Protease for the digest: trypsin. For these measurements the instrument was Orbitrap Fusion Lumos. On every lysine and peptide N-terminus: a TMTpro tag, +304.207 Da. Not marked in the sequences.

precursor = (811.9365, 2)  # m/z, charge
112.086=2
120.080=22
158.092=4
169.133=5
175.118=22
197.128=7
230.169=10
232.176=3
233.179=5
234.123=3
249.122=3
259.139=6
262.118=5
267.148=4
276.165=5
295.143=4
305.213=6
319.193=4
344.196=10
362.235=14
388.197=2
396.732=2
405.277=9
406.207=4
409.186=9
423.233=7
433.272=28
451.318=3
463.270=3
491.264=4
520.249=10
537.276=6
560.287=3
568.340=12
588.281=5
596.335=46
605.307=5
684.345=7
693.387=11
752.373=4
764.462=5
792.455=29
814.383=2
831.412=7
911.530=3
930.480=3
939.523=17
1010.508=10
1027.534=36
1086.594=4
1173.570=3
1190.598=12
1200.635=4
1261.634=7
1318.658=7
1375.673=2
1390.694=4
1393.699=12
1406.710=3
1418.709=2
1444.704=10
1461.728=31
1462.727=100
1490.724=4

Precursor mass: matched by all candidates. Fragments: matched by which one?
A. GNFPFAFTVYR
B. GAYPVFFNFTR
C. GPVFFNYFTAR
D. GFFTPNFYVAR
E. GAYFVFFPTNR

Choice B, GAYPVFFNFTR. The b and y ion matches total 3 for A, 18 for B, 3 for C, 3 for D and 7 for E.

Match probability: 99%
Assigned peaks: y1 at 175.118 | y2 at 276.165 | y3 at 423.233 | y4 at 537.276 | y5 at 684.345 | y6 at 831.412 | y7 at 930.480 | y8 at 1027.534 | y9 at 1190.598 | y10 at 1261.634 | b1 at 362.235 | b2 at 433.272 | b3 at 596.335 | b4 at 693.387 | b5 at 792.455 | b6 at 939.523 | b7 at 1086.594 | b8 at 1200.635 | y1-NH3 at 158.092 | y2-NH3 at 259.139 | y3-NH3 at 406.207 | y4-NH3 at 520.249 | y6-NH3 at 814.383 | y8-NH3 at 1010.508 | y9-NH3 at 1173.570 | a2 at 405.277 | a3 at 568.340 | a5 at 764.462 | a6 at 911.530 | int PV-CO at 169.133 | int PV at 197.128 | int FN-CO at 234.123 | int FT at 249.122 | int FN at 262.118 | int FF-CO at 267.148 | int FF at 295.143 | int PVF at 344.196 | int FFN at 409.186 | int PVFF at 491.264 | int PVFFN at 605.307 | int PVFFNF at 752.373 | Imm-R-NH3 at 112.086 | Imm-F at 120.080 | cleaved tag at 305.213